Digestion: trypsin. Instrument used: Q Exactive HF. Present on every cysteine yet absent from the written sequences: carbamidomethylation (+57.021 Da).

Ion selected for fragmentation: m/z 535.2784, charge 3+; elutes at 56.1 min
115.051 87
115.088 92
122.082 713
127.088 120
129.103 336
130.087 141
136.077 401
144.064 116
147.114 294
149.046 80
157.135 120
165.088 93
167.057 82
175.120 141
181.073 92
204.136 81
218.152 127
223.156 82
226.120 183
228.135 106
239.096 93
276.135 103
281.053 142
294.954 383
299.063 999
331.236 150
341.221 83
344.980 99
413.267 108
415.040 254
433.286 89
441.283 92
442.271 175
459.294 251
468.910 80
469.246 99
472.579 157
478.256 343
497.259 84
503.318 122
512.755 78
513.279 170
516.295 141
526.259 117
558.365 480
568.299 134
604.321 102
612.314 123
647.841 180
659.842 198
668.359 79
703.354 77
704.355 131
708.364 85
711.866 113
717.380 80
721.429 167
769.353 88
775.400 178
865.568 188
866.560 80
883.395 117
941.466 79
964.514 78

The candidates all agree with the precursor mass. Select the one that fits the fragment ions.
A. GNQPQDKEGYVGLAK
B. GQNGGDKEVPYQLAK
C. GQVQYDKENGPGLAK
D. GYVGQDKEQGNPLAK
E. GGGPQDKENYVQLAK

Best fit: E
Counting the matched b and y ions gives 4 for A, 4 for B, 3 for C, 3 for D and 12 for E.

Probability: 99%
Peak identities:
| m/z | ion |
|---|---|
| 115.051 | b2 |
| 129.103 | y1-18 |
| 130.087 | y1-17 |
| 136.077 | imm. Y |
| 147.114 | y1 |
| 218.152 | y2 |
| 331.236 | y3 |
| 341.221 | internal VQL |
| 441.283 | y4-18 |
| 442.271 | y4-17 |
| 459.294 | y4 |
| 469.246 | internal PQDK |
| 478.256 | y12^3 |
| 558.365 | y5 |
| 604.321 | y10^2 |
| 659.842 | y11-17^2 |
| 668.359 | y11^2 |
| 708.364 | y12-17^2 |
| 721.429 | y6 |
| 769.353 | b8 |
| 883.395 | b9 |
| 964.514 | y8 |